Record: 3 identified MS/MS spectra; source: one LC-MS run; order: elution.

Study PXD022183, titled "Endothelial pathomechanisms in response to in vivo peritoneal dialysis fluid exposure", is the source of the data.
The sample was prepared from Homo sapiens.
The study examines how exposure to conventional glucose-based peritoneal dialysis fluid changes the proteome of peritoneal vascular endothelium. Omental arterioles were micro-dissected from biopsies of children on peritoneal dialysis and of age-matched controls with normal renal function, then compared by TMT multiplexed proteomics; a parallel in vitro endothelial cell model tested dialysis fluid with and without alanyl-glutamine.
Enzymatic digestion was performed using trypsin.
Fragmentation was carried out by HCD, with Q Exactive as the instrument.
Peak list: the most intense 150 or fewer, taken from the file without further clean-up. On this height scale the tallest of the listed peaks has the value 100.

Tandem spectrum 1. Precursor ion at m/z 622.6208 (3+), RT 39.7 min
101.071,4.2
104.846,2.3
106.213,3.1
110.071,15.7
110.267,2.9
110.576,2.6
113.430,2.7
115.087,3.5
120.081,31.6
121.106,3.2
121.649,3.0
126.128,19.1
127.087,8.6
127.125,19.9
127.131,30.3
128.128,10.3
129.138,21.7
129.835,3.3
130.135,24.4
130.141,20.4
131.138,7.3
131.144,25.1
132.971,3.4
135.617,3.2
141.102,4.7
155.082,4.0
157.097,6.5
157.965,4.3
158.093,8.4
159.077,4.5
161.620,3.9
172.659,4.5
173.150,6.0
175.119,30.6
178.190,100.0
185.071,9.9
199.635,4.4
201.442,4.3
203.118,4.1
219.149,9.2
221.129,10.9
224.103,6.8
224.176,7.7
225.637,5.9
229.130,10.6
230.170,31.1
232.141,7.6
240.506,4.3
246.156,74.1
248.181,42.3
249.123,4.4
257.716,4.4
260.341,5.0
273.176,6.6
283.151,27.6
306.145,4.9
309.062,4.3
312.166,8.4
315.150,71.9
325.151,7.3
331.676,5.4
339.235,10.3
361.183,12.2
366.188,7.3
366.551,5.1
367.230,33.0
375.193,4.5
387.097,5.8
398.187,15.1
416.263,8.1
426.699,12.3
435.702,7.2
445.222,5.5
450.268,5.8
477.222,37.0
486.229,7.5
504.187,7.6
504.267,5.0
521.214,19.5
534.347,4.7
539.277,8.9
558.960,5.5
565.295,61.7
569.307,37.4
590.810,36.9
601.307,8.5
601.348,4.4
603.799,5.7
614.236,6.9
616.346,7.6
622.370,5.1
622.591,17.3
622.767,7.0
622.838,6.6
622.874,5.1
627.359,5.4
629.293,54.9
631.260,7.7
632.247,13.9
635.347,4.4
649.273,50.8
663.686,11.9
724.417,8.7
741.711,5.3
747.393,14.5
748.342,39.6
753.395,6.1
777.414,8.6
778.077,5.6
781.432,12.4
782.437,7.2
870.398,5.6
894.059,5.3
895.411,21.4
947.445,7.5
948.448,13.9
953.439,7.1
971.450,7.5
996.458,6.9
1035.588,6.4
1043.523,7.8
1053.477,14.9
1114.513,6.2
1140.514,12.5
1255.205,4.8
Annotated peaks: y1 (175.119), y2 (246.156), y3 (361.183), y4 (521.214), y5 (649.273), y6 (748.342), y7 (895.411), y8 (996.458), y9 (1053.477), y10 (1140.514), b1 (367.230), b3 (629.293), b3++ (315.150), b6 (870.398), b6++ (435.702), b7 (971.450), b7++ (486.229), y1-NH3 (158.093), y2-NH3 (229.130), y4-NH3 (504.187), y5-H2O (631.260), y5-NH3 (632.247), b2-CH4SO (450.268), b3-CH4SO (565.295), b3-H2O++ (306.145), b5-H2O++ (398.187), b6-H2O++ (426.699), b7-H2O (953.439), b7-H2O++ (477.222), a1 (339.235), internal-GT (159.077), internal-TF-CO (221.129), internal-TF (249.123), immonium Q (101.071), immonium H (110.071), immonium F (120.081), tag ion (230.170), reporter ion (126.128), reporter ion (127.125), reporter ion (127.131), reporter ion (128.128), reporter ion (129.138), reporter ion (130.135), reporter ion (130.141), reporter ion (131.138), reporter ion (131.144)
Interpretation: [+229.1629]-HM[+15.9949]DPSGTFVQC[+57.0215]DAR
How sure: almost certain, 99%
Mods: a TMT 6/10/11-plex tag on the N-terminus, oxidation on M2 and carbamidomethylation on C11; Backbone bonds with an ion: 12 of 13; Precursor neutral mass: 1864.841 Da; Residues the ladder does not order: M2-D3

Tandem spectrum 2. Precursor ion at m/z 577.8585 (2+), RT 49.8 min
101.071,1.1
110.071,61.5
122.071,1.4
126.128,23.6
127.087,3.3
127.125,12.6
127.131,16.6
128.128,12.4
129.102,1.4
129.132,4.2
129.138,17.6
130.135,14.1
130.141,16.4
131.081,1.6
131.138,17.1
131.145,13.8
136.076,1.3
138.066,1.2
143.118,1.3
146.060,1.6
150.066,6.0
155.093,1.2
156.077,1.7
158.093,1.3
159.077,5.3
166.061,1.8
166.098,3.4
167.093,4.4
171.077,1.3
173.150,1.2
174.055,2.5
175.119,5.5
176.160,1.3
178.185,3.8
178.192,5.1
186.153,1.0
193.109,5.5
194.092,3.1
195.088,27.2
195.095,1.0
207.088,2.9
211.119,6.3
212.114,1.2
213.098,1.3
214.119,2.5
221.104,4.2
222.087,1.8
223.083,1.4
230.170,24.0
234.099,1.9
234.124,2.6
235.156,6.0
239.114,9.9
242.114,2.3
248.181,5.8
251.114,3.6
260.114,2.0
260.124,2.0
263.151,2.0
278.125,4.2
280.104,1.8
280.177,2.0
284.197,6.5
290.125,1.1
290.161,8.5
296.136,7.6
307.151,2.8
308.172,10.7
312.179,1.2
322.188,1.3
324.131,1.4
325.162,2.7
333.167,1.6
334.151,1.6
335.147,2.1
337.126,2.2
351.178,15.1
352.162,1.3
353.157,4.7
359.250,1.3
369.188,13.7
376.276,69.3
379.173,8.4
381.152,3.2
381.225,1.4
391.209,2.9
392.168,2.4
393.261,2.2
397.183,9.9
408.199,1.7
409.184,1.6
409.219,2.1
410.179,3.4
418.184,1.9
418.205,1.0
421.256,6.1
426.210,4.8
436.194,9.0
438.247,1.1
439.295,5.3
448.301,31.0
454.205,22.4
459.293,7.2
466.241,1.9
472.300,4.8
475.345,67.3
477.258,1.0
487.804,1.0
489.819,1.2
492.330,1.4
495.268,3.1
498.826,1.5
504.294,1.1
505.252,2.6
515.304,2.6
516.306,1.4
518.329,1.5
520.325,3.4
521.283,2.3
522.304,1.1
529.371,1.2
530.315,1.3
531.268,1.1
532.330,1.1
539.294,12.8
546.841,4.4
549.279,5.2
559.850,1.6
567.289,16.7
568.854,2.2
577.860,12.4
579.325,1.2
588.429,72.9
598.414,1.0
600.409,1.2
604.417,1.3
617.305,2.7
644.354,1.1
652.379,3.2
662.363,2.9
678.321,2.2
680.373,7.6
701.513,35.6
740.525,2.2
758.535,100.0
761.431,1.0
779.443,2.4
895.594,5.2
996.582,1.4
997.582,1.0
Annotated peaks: y1 (376.276), y2 (475.345), y3 (588.429), y4 (701.513), y5 (758.535), y6 (895.594), y6++ (448.301), y7++ (498.826), b2 (159.077), b3 (260.124), b4 (397.183), b5 (454.205), b6 (567.289), b7 (680.373), b8 (779.443), y1-NH3 (359.250), y7-H2O++ (489.819), y8-H2O++ (518.329), b3-H2O (242.114), b4-H2O (379.173), b5-H2O (436.194), b6-H2O (549.279), b7-H2O (662.363), b8-H2O (761.431), a4 (369.188), a5 (426.210), a6 (539.294), a7 (652.379), precursor-H2O++ (568.854), precursor++ (577.860), internal-HG-CO (167.093), internal-HG (195.088), internal-TH-CO (211.119), internal-TH-H2O (221.104), internal-TH (239.114), internal-GTH-H2O (278.125), internal-GLL (284.197), internal-GTH (296.136), internal-HGL (308.172), internal-GTHG (353.157), internal-THGL (409.219), internal-HGLL (421.256), immonium H (110.071), tag ion (230.170), reporter ion (126.128), reporter ion (127.125), reporter ion (127.131), reporter ion (128.128), reporter ion (129.132), reporter ion (129.138), reporter ion (130.135), reporter ion (130.141), reporter ion (131.138), reporter ion (131.145)
Interpretation: TGTHGLLVK[+229.1629]
How sure: almost certain, 99%
Mods: a TMT 6/10/11-plex tag on K9; Backbone bonds with an ion: 7 of 8; Precursor neutral mass: 1153.702 Da; Residues the ladder does not order: T1-G2

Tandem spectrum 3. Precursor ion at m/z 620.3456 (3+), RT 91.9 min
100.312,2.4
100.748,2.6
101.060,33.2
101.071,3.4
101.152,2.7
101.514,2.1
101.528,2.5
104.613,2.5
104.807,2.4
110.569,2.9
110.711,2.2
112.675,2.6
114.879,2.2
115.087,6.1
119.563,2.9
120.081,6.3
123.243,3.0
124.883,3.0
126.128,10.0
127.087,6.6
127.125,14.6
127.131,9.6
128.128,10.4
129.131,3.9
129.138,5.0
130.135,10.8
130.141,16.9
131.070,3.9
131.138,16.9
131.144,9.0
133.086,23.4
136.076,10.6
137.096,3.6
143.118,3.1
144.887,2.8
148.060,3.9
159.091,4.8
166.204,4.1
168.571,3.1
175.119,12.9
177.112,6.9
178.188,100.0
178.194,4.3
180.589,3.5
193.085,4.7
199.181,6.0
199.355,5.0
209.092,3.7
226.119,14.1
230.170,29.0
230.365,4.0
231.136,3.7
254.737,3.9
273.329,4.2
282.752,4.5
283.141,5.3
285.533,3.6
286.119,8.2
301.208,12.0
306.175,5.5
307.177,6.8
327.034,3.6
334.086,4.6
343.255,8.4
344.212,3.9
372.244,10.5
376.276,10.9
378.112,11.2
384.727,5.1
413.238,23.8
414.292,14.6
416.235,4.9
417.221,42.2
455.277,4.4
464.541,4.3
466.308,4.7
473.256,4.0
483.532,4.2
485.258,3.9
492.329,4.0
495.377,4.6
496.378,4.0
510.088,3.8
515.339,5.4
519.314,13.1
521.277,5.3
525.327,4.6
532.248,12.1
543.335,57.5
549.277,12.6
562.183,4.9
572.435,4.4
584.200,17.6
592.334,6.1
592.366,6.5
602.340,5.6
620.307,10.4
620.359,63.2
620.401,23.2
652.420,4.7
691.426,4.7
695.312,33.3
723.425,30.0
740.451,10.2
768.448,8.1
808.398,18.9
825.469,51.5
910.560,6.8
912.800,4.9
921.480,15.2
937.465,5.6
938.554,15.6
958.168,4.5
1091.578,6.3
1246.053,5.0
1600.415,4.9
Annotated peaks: y1 (175.119), y4 (417.221), y5 (532.248), y6 (695.312), y7 (808.398), y8 (921.480), y10 (1091.578), b1 (301.208), b2 (414.292), b3 (543.335), b5 (768.448), b6 (825.469), b7 (938.554), b3-H2O (525.327), a3 (515.339), a5 (740.451), a7 (910.560), internal-PQG (283.141), immonium Q (101.071), immonium Y (136.076), tag ion (230.170), reporter ion (126.128), reporter ion (127.125), reporter ion (127.131), reporter ion (128.128), reporter ion (129.131), reporter ion (129.138), reporter ion (130.135), reporter ion (130.141), reporter ion (131.138), reporter ion (131.144)
Interpretation: [+229.1629]-ALEPQGLLLYN[+0.9840]GNAR
How sure: almost certain, 99%
Mods: a TMT 6/10/11-plex tag on the N-terminus and deamidation on N11; Backbone bonds with an ion: 11 of 14; Precursor neutral mass: 1858.015 Da; Residues the ladder does not order: P4-Q5, G12-A14